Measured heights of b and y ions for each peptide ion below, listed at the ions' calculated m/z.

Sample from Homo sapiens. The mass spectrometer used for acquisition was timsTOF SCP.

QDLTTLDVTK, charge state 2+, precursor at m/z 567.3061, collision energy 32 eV
244.093 71 b2
248.160 57 y2
347.229 69 y3
357.177 52 b3
462.256 80 y4
559.272 57 b5
575.340 100 y5
676.388 67 y6
777.435 66 y7
890.519 54 y8

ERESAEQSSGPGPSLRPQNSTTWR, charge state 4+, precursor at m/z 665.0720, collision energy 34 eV
573.263 84 b5
573.294 79 y9^2
673.352 75 y11^2
702.305 45 b6
721.879 92 y12^2
750.389 89 y13^2
764.369 20 y6
798.916 69 y14^2
827.426 79 y15^2
830.364 58 b7
870.942 88 y16^2
883.427 28 b17^2
914.458 52 y17^2
917.396 100 b8
1061.449 77 b10
1098.517 87 b21^2

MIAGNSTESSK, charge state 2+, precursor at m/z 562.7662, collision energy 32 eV
316.169 74 b3
752.342 22 y7
809.364 88 y8
880.401 100 y9
978.420 49 b10
993.485 36 y10

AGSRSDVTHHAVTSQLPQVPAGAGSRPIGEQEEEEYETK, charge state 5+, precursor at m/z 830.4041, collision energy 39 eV
248.160 43 y2
540.266 61 y4
609.802 100 b12^2
669.309 38 y5
767.871 66 b15^2
824.414 85 b16^2
911.433 7 b9
912.418 62 y15^2
927.394 43 y7
936.969 52 b18^2
976.448 77 y17^2
986.503 74 b19^2
1004.958 62 y18^2
1040.477 43 y19^2
1070.548 7 b21^2
1089.003 100 y20^2
1119.529 33 b11
1184.495 46 y9